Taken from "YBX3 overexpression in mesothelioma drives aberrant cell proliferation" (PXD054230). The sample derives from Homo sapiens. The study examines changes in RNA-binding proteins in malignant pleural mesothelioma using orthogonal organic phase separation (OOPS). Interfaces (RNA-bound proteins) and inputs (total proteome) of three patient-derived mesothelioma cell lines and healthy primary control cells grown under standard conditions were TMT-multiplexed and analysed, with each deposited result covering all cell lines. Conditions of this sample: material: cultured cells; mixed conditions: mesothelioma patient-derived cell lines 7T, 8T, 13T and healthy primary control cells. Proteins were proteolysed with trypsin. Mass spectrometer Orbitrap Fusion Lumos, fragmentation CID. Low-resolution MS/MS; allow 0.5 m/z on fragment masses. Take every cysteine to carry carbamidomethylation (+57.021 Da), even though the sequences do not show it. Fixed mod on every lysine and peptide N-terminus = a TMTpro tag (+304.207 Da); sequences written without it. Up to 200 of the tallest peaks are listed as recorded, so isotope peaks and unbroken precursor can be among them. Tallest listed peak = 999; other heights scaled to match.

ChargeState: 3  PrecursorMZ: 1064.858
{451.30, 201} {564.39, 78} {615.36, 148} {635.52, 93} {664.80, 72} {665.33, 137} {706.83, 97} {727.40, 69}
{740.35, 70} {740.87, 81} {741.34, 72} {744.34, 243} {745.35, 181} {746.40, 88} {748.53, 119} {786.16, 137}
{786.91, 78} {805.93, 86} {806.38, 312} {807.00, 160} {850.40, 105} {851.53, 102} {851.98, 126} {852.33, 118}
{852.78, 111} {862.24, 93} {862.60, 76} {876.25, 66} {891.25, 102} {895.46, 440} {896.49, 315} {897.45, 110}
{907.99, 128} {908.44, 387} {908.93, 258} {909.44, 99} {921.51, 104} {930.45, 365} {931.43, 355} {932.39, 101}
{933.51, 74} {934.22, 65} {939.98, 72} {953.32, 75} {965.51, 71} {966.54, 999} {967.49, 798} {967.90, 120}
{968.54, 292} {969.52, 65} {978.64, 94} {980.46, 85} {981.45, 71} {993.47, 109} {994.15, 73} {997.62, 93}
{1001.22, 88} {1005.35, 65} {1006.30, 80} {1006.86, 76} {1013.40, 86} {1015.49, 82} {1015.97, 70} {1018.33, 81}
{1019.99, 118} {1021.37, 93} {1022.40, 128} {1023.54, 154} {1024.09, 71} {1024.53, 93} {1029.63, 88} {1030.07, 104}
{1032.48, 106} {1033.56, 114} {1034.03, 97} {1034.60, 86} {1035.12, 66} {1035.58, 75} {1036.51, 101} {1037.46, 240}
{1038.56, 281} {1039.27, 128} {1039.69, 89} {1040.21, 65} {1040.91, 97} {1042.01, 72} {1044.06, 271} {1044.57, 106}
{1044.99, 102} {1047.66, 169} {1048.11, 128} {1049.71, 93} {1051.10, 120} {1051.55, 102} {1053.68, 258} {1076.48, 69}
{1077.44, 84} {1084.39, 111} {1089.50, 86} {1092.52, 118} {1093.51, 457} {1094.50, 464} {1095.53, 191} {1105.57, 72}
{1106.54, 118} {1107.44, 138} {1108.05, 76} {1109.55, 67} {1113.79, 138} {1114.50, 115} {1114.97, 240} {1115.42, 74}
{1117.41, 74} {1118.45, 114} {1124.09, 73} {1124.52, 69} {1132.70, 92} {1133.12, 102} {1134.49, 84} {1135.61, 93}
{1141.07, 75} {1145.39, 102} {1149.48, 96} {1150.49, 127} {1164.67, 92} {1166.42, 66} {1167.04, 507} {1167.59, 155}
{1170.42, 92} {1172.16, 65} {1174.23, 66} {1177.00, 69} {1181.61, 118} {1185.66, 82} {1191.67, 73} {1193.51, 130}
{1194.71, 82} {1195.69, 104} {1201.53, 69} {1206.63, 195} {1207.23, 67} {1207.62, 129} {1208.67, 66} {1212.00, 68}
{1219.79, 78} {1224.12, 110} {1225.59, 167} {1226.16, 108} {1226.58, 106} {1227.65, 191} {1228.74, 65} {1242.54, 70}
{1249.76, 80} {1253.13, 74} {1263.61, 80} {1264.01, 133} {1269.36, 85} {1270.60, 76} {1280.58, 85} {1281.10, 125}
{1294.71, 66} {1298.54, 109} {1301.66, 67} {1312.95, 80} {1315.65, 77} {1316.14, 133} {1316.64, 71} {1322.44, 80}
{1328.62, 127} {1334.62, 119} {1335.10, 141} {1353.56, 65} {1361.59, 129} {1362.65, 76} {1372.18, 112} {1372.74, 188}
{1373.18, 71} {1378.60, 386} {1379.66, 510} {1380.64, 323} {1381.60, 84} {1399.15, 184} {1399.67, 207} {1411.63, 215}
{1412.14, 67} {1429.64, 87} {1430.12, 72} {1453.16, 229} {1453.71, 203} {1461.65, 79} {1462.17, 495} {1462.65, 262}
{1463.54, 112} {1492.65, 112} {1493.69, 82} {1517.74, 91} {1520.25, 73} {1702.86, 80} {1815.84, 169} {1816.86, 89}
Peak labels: 615.36 [y5+] | 744.34 [y6+] | 930.45 [y7+] | 1093.51 [y8+] | 1206.63 [y9+] | 1378.60 [y11+] | 1149.48 [y19++] | 895.46 [b5+] | 966.54 [b6+] | 908.44 [b13++] | 965.51 [b14++] | 994.15 [b15++] | 727.40 [y6-NH3+] | 1076.48 [y8-NH3+] | 1361.59 [y11-NH3+] | 896.49 [b5+ isotope] | 1362.65 [y11-NH3+ isotope]
Possible sequences: {"FNTDIAPYTTCLIN[Deamidated]GIYWEQNTPR": "70%", "FN[Deamidated]TDIAPYTTCLINGIYWEQNTPR": "5%", "FNTDIAPYTTCLINGIYWEQN[Deamidated]TPR": "5%", "other": "20%"}
From protein: Alpha-aminoadipic semialdehyde synthase, mitochondrial (AASS, Q9UDR5)
Protein positions: 295-318
Protein's organism: Homo sapiens